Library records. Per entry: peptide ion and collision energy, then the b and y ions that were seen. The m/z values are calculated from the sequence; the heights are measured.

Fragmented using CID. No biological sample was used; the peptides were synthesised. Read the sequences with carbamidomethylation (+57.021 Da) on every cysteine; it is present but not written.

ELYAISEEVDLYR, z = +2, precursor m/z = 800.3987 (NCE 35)
243.13 0.01 = b2,
338.18 0.12 = y2,
406.20 0.05 = b3,
451.27 0.09 = y3,
462.23 0.01 = y7²⁺,
477.23 0.14 = b4,
505.74 0.01 = y8²⁺,
562.29 0.08 = y9²⁺,
566.29 0.25 = y4,
590.32 0.20 = b5,
597.80 0.01 = y10²⁺,
665.36 0.17 = y5,
677.35 0.04 = b6,
679.34 0.12 = y11²⁺,
794.40 0.09 = y6,
806.39 0.01 = b7,
923.45 0.18 = y7,
935.44 0.07 = b8,
1010.48 1.00 = y8,
1034.50 0.11 = b9,
1123.56 0.23 = y9,
1149.53 0.05 = b10,
1194.60 0.12 = y10,
1262.62 0.08 = b11,
1357.66 0.04 = y11,
1425.68 0.06 = b12,
1470.75 0.01 = y12

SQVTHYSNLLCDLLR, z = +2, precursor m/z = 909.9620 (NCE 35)
288.20 0.02 = y2,
315.17 0.02 = b3,
401.29 0.16 = y3,
402.19 0.06 = b7²⁺,
416.21 0.03 = b4,
459.21 0.01 = b8²⁺,
508.78 0.02 = y8²⁺,
515.75 0.01 = b9²⁺,
516.31 0.08 = y4,
552.30 0.02 = y9²⁺,
553.27 0.13 = b5,
572.29 0.01 = b10²⁺,
652.31 0.09 = b11²⁺,
676.34 0.26 = y5,
702.36 0.46 = y11²⁺,
709.82 0.02 = b12²⁺,
716.34 0.35 = b6,
752.88 0.39 = y12²⁺,
766.36 0.02 = b13²⁺,
789.43 0.25 = y6,
802.42 0.26 = y13²⁺,
803.37 0.10 = b7,
822.91 0.01 = b14²⁺,
866.45 0.05 = y14²⁺,
902.51 0.10 = y7,
917.41 0.02 = b8,
1016.56 0.23 = y8,
1030.50 0.17 = b9,
1103.59 1.00 = y9,
1143.58 0.14 = b10,
1266.65 0.91 = y10,
1303.61 0.05 = b11,
1403.71 0.34 = y11,
1418.64 0.17 = b12,
1504.76 0.19 = y12,
1531.72 0.04 = b13,
1603.83 0.04 = y13,
1644.81 0.09 = b14

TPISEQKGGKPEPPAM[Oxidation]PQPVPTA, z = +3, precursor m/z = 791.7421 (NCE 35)
288.16 0.08 = y3,
312.19 0.01 = b3,
387.22 0.01 = y4,
399.22 0.01 = b4,
528.27 0.01 = b5,
562.31 0.01 = b11²⁺,
612.34 0.03 = y6,
626.83 0.01 = b12²⁺,
656.33 0.01 = b6,
675.36 0.03 = b13²⁺,
709.39 0.01 = y7,
723.88 0.01 = b14²⁺,
738.38 0.01 = y14²⁺,
759.40 0.01 = b15²⁺,
766.89 0.01 = y15²⁺,
784.42 0.01 = b7,
832.92 0.01 = b16²⁺,
841.44 0.01 = b8,
856.42 0.01 = y8,
859.45 0.01 = y17²⁺,
881.45 0.13 = b17²⁺,
898.46 0.01 = b9,
923.48 0.01 = y18²⁺,
927.46 0.01 = y9,
945.47 0.05 = b18²⁺,
988.00 0.01 = y19²⁺,
994.00 0.05 = b19²⁺,
1024.51 0.01 = y10,
1026.56 0.01 = b10,
1031.52 0.01 = y20²⁺,
1043.54 1.00 = b20²⁺,
1088.06 0.20 = y21²⁺,
1092.06 0.01 = b21²⁺,
1121.57 0.01 = y11,
1123.61 0.01 = b11,
1136.59 0.01 = y22²⁺,
1142.59 0.01 = b22²⁺,
1250.61 0.01 = y12,
1252.65 0.01 = b12,
1349.71 0.01 = b13,
1446.76 0.01 = b14,
1475.76 0.01 = y14,
1889.94 0.01 = b18

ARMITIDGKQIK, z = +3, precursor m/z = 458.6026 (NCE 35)
147.11 0.06 = y1,
180.10 0.01 = b3²⁺,
228.15 0.04 = b2,
236.64 0.01 = b4²⁺,
260.20 0.04 = y2,
287.16 1.00 = b5²⁺,
287.19 1.00 = y5²⁺,
343.70 0.01 = b6²⁺,
344.70 0.24 = y6²⁺,
359.19 0.06 = b3,
388.26 0.09 = y3,
401.22 0.10 = b7²⁺,
401.25 0.10 = y7²⁺,
472.27 0.17 = b4,
508.31 0.01 = y9²⁺,
516.35 0.07 = y4,
557.81 0.10 = b10²⁺,
573.32 0.81 = b5,
573.37 0.81 = y5,
614.35 0.14 = b11²⁺,
651.88 0.01 = y11²⁺,
686.40 0.14 = b6,
688.40 0.56 = y6,
801.43 0.43 = b7,
801.48 0.43 = y7,
858.45 0.02 = b8,
902.53 0.02 = y8,
986.55 0.02 = b9,
1015.61 0.01 = y9,
1114.60 0.01 = b10

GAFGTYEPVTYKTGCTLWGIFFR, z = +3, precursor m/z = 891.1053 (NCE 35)
276.13 0.01 = b3,
291.67 0.01 = y4²⁺,
322.19 0.01 = y2,
333.16 0.01 = b4,
413.22 0.01 = y6²⁺,
434.20 0.03 = b5,
469.26 0.06 = y3,
520.29 0.01 = y8²⁺,
582.34 0.03 = y4,
597.27 0.02 = b6,
600.31 0.01 = y9²⁺,
628.82 0.01 = y10²⁺,
639.36 0.17 = y5,
679.34 0.01 = y11²⁺,
708.35 0.19 = b13²⁺,
726.31 0.07 = b7,
736.86 0.01 = b14²⁺,
743.39 0.08 = y12²⁺,
816.87 0.01 = b15²⁺,
823.36 0.01 = b8,
824.92 0.05 = y13²⁺,
825.44 0.24 = y6,
867.40 0.02 = b16²⁺,
875.44 0.10 = y14²⁺,
922.43 0.02 = b9,
923.94 0.05 = b17²⁺,
924.98 0.05 = y15²⁺,
938.52 0.04 = y7,
973.50 1.00 = y16²⁺,
1016.98 0.07 = b18²⁺,
1023.48 0.03 = b10,
1038.02 0.45 = y17²⁺,
1039.57 0.06 = y8,
1045.49 0.01 = b19²⁺,
1102.03 0.04 = b20²⁺,
1119.56 0.57 = y18²⁺,
1170.08 0.20 = y19²⁺,
1175.56 0.01 = b21²⁺,
1186.54 0.03 = b11,
1198.59 0.29 = y20²⁺,
1199.60 0.15 = y9,
1249.10 0.01 = b22²⁺,
1256.62 0.02 = y10,
1272.12 0.03 = y21²⁺,
1307.64 0.01 = y22²⁺,
1314.64 0.01 = b12,
1357.67 0.02 = y11,
1415.68 0.01 = b13,
1472.71 0.01 = b14,
1485.77 0.01 = y12,
1632.74 0.01 = b15,
1648.83 0.01 = y13,
1848.95 0.01 = y15

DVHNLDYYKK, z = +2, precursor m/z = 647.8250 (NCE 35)
215.10 0.01 = b2,
347.66 0.02 = b6²⁺,
352.16 0.30 = b3,
358.68 0.01 = y5²⁺,
415.23 0.01 = y6²⁺,
438.27 0.12 = y3,
472.25 0.02 = y7²⁺,
510.72 0.01 = b8²⁺,
574.77 0.02 = b9²⁺,
579.29 0.25 = b5,
601.33 0.75 = y4,
694.32 0.61 = b6,
716.36 0.32 = y5,
829.45 0.41 = y6,
857.38 0.24 = b7,
943.49 1.00 = y7,
1020.44 0.48 = b8,
1080.55 0.15 = y8,
1148.54 0.28 = b9,
1179.62 0.01 = y9

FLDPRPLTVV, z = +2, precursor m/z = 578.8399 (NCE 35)
217.15 0.06 = y2,
261.16 0.21 = b2,
315.17 0.01 = b5²⁺,
318.20 0.01 = y3,
342.72 0.01 = y6²⁺,
376.19 0.36 = b3,
391.25 0.01 = y7²⁺,
420.24 0.02 = b7²⁺,
431.29 0.01 = y4,
448.76 0.03 = y8²⁺,
470.77 0.08 = b8²⁺,
473.24 0.01 = b4,
505.31 0.02 = y9²⁺,
520.30 1.00 = b9²⁺,
528.34 0.07 = y5,
629.34 0.09 = b5,
684.44 0.01 = y6,
726.39 0.01 = b6,
781.49 0.68 = y7,
839.48 0.08 = b7,
896.52 0.49 = y8,
940.53 0.22 = b8,
1009.60 0.01 = y9,
1039.59 0.11 = b9

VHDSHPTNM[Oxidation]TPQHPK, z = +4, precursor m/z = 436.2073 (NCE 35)
147.11 0.03 = y1,
191.12 0.01 = y3²⁺,
202.78 0.01 = y5³⁺,
220.10 0.03 = b4²⁺,
225.11 0.03 = b6³⁺,
236.47 0.01 = y6³⁺,
237.13 0.13 = b2,
244.17 0.19 = y2,
255.15 0.01 = y4²⁺,
285.48 0.01 = y7³⁺,
288.63 0.11 = b5²⁺,
296.80 0.02 = b8³⁺,
303.67 0.14 = y5²⁺,
323.49 0.01 = y8³⁺,
345.82 0.11 = b9³⁺,
352.16 0.09 = b3,
357.17 0.01 = y9³⁺,
379.50 0.08 = b10³⁺,
381.22 0.05 = y3,
387.68 0.04 = b7²⁺,
389.53 0.55 = y10³⁺,
411.85 0.26 = b11³⁺,
427.71 1.00 = y7²⁺,
439.19 0.01 = b4,
444.70 0.15 = b8²⁺,
500.22 0.14 = b13³⁺,
502.56 0.20 = y13³⁺,
509.28 0.10 = y4,
518.22 0.15 = b9²⁺,
532.57 0.18 = b14³⁺,
535.26 0.04 = y9²⁺,
548.25 0.17 = y14³⁺,
568.74 0.04 = b10²⁺,
576.25 0.21 = b5,
583.78 0.17 = y10²⁺,
606.34 0.37 = y5,
617.27 0.01 = b11²⁺,
652.31 0.01 = y11²⁺,
673.31 0.01 = b6,
681.30 0.04 = b12²⁺,
707.38 0.03 = y6,
753.34 0.01 = y13²⁺,
774.35 0.01 = b7,
798.35 0.01 = b14²⁺,
821.87 0.01 = y14²⁺,
854.42 0.01 = y7,
1136.48 0.01 = b10

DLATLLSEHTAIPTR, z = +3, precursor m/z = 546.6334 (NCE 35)
175.12 0.01 = y1,
187.11 0.01 = y3²⁺,
229.12 0.12 = b2,
276.17 0.01 = y2,
279.17 0.01 = y5²⁺,
300.16 0.11 = b3,
329.70 0.01 = y6²⁺,
373.22 0.24 = y3,
398.23 0.02 = y7²⁺,
401.20 0.04 = b4,
462.75 0.07 = y8²⁺,
486.30 0.16 = y4,
490.76 0.02 = b9²⁺,
506.26 0.17 = y9²⁺,
514.29 0.07 = b5,
557.34 0.02 = y5,
562.81 0.27 = y10²⁺,
576.80 0.16 = b11²⁺,
619.35 0.22 = y11²⁺,
627.37 0.07 = b6,
633.34 0.15 = b12²⁺,
658.39 0.02 = y6,
669.87 0.46 = y12²⁺,
681.87 0.01 = b13²⁺,
705.39 1.00 = y13²⁺,
714.40 0.03 = b7,
732.39 0.01 = b14²⁺,
761.93 0.05 = y14²⁺,
795.45 0.01 = y7,
843.45 0.01 = b8,
924.49 0.01 = y8,
980.50 0.01 = b9,
1152.59 0.06 = b11,
1265.67 0.01 = b12

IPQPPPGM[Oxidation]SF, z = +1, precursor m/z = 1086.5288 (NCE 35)
339.20 0.01 = b3,
400.15 0.01 = y3,
436.26 0.01 = b4,
457.18 0.01 = y4,
533.31 0.01 = b5,
554.23 0.04 = y5,
630.36 0.01 = b6,
651.28 0.17 = y6,
687.38 0.01 = b7,
748.33 1.00 = y7,
834.42 0.03 = b8,
876.39 0.04 = y8,
921.45 0.02 = b9,
973.44 0.03 = y9

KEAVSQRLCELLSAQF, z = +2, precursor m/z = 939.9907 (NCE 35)
294.14 0.03 = y2,
329.18 0.01 = b3,
365.18 0.01 = y3,
428.25 0.02 = b4,
452.21 0.03 = y4,
515.28 0.01 = b5,
536.78 0.01 = b9²⁺,
565.30 0.04 = y5,
601.30 0.02 = b10²⁺,
643.34 0.03 = b6,
657.85 0.06 = b11²⁺,
678.38 0.03 = y6,
682.85 0.01 = y11²⁺,
714.39 0.37 = b12²⁺,
726.37 0.02 = y12²⁺,
757.90 0.24 = b13²⁺,
793.42 0.37 = b14²⁺,
799.44 0.06 = b7,
807.42 0.02 = y7,
811.42 0.01 = y14²⁺,
857.45 1.00 = b15²⁺,
912.53 0.08 = b8,
967.46 0.01 = y8,
1072.56 0.04 = b9,
1080.54 0.01 = y9,
1201.60 0.11 = b10,
1236.64 0.03 = y10,
1314.68 0.15 = b11,
1364.70 0.02 = y11,
1427.77 0.24 = b12,
1451.73 0.06 = y12,
1514.80 0.03 = b13,
1550.80 0.02 = y13,
1585.84 0.10 = b14,
1621.84 0.03 = y14,
1713.90 0.01 = b15,
1750.88 0.01 = y15

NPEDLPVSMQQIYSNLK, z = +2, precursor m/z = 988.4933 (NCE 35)
341.15 0.01 = b3,
374.24 0.01 = y3,
456.17 0.11 = b4,
461.27 0.06 = y4,
497.27 0.01 = y8²⁺,
569.26 0.20 = b5,
606.31 0.01 = y10²⁺,
624.34 0.13 = y5,
655.84 0.01 = y11²⁺,
666.31 0.01 = b6,
704.37 0.04 = y12²⁺,
737.42 0.06 = y6,
760.91 0.03 = y13²⁺,
765.38 0.08 = b7,
818.42 0.01 = y14²⁺,
852.41 0.03 = b8,
865.48 0.06 = y7,
882.95 0.01 = y15²⁺,
931.47 0.16 = y16²⁺,
993.54 0.02 = y8,
1111.51 0.03 = b10,
1124.58 0.08 = y9,
1211.61 0.30 = y10,
1239.57 0.03 = b11,
1310.68 0.03 = y11,
1352.65 0.08 = b12,
1407.73 1.00 = y12,
1515.71 0.05 = b13,
1520.81 0.09 = y13,
1602.75 0.01 = b14,
1635.84 0.09 = y14,
1716.79 0.01 = b15,
1764.88 0.01 = y15,
1829.87 0.01 = b16